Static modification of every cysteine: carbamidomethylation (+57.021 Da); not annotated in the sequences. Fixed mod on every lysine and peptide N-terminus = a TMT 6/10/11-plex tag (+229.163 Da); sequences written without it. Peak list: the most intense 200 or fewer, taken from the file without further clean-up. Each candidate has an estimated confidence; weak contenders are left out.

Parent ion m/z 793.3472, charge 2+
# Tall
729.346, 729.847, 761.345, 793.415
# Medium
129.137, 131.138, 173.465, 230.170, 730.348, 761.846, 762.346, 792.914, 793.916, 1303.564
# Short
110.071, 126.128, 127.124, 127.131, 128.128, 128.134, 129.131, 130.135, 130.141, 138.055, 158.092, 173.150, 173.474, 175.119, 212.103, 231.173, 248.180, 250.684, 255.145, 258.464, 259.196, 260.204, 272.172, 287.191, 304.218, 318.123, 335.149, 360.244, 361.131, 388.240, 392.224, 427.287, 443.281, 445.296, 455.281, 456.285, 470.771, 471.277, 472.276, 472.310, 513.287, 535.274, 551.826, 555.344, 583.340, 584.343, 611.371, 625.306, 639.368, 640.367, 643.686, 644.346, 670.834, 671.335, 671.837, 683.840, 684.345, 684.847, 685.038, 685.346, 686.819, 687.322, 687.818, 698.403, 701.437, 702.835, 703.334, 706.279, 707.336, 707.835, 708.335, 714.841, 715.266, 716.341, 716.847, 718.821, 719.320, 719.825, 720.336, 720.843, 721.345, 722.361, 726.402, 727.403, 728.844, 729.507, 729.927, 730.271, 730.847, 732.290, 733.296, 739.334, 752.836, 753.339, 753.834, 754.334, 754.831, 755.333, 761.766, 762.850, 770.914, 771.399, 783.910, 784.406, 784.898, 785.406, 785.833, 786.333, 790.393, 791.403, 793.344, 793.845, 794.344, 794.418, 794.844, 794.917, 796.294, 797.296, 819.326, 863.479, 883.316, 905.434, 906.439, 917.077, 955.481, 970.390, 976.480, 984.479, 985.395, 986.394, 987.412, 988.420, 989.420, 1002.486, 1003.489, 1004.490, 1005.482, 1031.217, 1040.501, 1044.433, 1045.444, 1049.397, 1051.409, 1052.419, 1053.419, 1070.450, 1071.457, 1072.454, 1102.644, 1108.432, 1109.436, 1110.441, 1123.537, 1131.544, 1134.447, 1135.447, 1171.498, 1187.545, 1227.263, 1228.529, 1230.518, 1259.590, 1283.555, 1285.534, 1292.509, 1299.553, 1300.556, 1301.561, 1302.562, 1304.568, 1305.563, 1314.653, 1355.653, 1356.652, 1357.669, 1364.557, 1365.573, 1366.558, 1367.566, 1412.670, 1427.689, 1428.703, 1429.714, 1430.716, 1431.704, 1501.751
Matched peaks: 175.12 -> y1, 335.15 -> y2, 796.29 -> y6, 883.32 -> y7, 1051.41 -> y9, 287.19 -> b1, 388.24 -> b2, 535.27 -> b3, 790.39 -> b6, 158.09 -> y1-NH3, 318.12 -> y2-NH3, 732.29 -> y6-CH4SO, 819.33 -> y7-CH4SO, 987.41 -> y9-CH4SO, 1134.45 -> y10-CH4SO, 471.28 -> b3-CH4SO, 639.37 -> b5-CH4SO, 726.40 -> b6-CH4SO, 1040.50 -> b9-CH4SO, 1187.55 -> b10-CH4SO, 259.20 -> a1, 360.24 -> a2, 761.35 -> parent-CH4SO(2+), 793.34 -> parent(2+), 230.17 -> tag ion, 126.13 -> reporter, 127.12 -> reporter, 127.13 -> reporter, 128.13 -> reporter, 128.13 -> reporter, 129.13 -> reporter, 129.14 -> reporter, 130.14 -> reporter, 130.14 -> reporter, 131.14 -> reporter, 231.17 -> tag ion M+1, 472.28 -> b3-CH4SO M+1, 640.37 -> b5-CH4SO M+1, 727.40 -> b6-CH4SO M+1, 733.30 -> y6-CH4SO M+1, 761.85 -> parent-CH4SO(2+) M+1, 762.35 -> parent-CH4SO(2+) M+2, 762.85 -> parent-CH4SO(2+) M+3, 791.40 -> b6 M+1, 793.85 -> parent(2+) M+1, 794.34 -> parent(2+) M+2, 794.84 -> parent(2+) M+3, 797.30 -> y6 M+1, 988.42 -> y9-CH4SO M+1, 989.42 -> y9-CH4SO M+2, 1052.42 -> y9 M+1, 1053.42 -> y9 M+2, 1135.45 -> y10-CH4SO M+1
Putative peptide: GTM[Oxidation]PASPCGM[Oxidation]CR [0.90]
Monoisotopic mass: 1584.6720 Da | Precursor mass error: +5.0 ppm | Intensity explained: 32% | Bond coverage: 7 of 11 | Species: Chaetomium thermophilum | Order not shown by the fragments: P4-A5, P7-M10

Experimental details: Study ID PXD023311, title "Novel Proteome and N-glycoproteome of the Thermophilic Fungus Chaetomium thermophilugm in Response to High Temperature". Sample species: Thermochaetoides thermophila. Experimental condition: strain: CGMCC 3.17990; material: mycelium; medium: CCM medium; time: 3 days growth; temperature: 30, 50 and 55 °C mixed in one TMT set; fraction: 4. The proteins were cleaved with trypsin. Run on Q Exactive Plus, fragmented with HCD.